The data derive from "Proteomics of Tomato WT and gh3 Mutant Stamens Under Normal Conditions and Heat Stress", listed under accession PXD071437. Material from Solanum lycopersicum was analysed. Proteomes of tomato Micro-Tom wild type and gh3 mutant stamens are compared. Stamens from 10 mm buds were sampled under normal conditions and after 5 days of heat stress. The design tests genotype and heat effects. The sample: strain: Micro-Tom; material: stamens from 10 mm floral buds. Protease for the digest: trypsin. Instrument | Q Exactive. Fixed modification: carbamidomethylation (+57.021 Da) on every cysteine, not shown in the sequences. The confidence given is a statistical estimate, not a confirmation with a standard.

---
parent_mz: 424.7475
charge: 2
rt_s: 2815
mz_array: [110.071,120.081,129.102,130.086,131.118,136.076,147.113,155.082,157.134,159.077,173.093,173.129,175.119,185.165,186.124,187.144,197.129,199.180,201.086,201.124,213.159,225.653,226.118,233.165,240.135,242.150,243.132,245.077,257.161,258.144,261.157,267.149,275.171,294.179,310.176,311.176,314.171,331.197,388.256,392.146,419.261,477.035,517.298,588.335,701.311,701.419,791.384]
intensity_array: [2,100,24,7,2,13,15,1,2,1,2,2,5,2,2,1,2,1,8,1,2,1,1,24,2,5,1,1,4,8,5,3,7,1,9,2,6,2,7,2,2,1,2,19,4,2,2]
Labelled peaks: 147.113 -> y1 +K, 275.171 -> y2 +Q, 388.256 -> y3 +L, 517.298 -> y4 +E, 588.335 -> y5 +A, 701.419 -> y6 +I, 261.157 -> b2 +FI, 129.102 -> y1-H2O, 130.086 -> y1-NH3, 257.161 -> y2-H2O, 258.144 -> y2-NH3, 233.165 -> a2, 173.093 -> AE-CO internal, 201.086 -> AE internal, 242.150 -> LQ internal, 243.132 -> EL internal, 314.171 -> IAE internal, 120.081 -> immonium F
Rank 1: FIAELQK (very strong)
Modifications: none
Elemental formula: C40H65N9O11
Error: +0.1 ppm
Bonds covered: 6 of 6
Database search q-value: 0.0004
Taxon: Solanum lycopersicum
Stretches of unproven order: none